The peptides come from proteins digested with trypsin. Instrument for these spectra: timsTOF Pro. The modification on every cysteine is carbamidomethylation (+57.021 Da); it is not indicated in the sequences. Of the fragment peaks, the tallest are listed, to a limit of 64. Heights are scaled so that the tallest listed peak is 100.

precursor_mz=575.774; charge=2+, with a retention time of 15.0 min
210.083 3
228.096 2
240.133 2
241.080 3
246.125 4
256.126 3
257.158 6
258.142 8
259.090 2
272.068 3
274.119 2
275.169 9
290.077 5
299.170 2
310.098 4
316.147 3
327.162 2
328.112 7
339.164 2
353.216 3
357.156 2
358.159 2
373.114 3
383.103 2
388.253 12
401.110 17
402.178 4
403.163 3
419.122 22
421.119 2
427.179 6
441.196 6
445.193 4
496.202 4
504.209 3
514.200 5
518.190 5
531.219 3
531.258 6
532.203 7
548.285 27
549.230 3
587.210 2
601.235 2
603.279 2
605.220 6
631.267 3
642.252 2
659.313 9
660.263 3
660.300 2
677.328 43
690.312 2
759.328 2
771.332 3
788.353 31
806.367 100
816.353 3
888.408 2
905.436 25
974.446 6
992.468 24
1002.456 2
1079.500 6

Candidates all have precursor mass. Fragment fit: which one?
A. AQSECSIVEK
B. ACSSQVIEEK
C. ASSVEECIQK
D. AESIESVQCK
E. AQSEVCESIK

ASSVEECIQK, listed as C. Matched b and y fragment ions: 1 for A, 1 for B, 9 for C, 1 for D and 1 for E.

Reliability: 0.99
What each peak is:
275.169: y2
388.253: y3
548.285: y4
677.328: y5
339.164: y5++
806.367: y6
905.436: y7
992.468: y8
1079.500: y9
257.158: y2-H2O
258.142: y2-NH3
531.258: y4-NH3
659.313: y5-H2O
660.300: y5-NH3
788.353: y6-H2O
888.408: y7-NH3
228.096: b3-H2O
327.162: b4-H2O
241.080: EE-H2O internal
246.125: CI-CO internal
259.090: EE internal
272.068: EC-H2O internal
274.119: CI internal
290.077: EC internal
316.147: SVE internal
358.159: VEE internal
401.110: EEC-H2O internal
402.178: CIQ internal
403.163: ECI internal
419.122: EEC internal
445.193: SVEE internal
518.190: VEEC internal
531.219: ECIQ internal
532.203: EECI internal